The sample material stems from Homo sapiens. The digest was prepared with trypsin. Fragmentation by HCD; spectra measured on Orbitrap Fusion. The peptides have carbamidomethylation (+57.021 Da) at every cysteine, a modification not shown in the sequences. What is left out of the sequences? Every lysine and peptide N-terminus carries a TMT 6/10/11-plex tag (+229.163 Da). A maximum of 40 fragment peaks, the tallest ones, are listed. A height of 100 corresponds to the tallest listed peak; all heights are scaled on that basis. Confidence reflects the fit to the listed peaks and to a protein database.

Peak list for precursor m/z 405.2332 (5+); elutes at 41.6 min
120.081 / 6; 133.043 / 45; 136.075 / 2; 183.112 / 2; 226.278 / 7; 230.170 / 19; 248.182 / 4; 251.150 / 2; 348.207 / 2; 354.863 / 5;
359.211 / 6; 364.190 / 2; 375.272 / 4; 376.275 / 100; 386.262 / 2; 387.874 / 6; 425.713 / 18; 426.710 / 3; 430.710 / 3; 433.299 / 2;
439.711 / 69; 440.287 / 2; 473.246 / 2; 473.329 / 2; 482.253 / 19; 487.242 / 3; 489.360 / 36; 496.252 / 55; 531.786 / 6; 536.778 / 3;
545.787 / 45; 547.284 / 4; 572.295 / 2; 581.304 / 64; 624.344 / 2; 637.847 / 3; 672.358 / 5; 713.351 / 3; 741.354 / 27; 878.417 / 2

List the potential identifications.
EMGGHHIVALCVLK
Est. probability: 99%

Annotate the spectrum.
376.275 → y1 +K
489.360 → y2 +L
359.211 → b1 +E
741.354 → b5
878.417 → b6 +H
439.711 → b6 2+
496.252 → b7 2+ +I
545.787 → b8 2+ +V
364.190 → b8 3+
581.304 → b9 2+ +A
387.874 → b9 3+
637.847 → b10 2+ +L
536.778 → b8-H2O 2+
572.295 → b9-H2O 2+
251.150 → int(HI)
133.043 → Imm-C(cam)
230.170 → tag ion

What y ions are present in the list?
y1 and y2.

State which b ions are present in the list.
b1, b5, b6, b7, b8, b9 and b10.

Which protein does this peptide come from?
Hypoxanthine-guanine phosphoribosyltransferase (HPRT1, P00492), residues 56 to 69.

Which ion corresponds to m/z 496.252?
m/z 496.252 = b7 2+; the first 7 residues (EMGGHHI), charge 2+.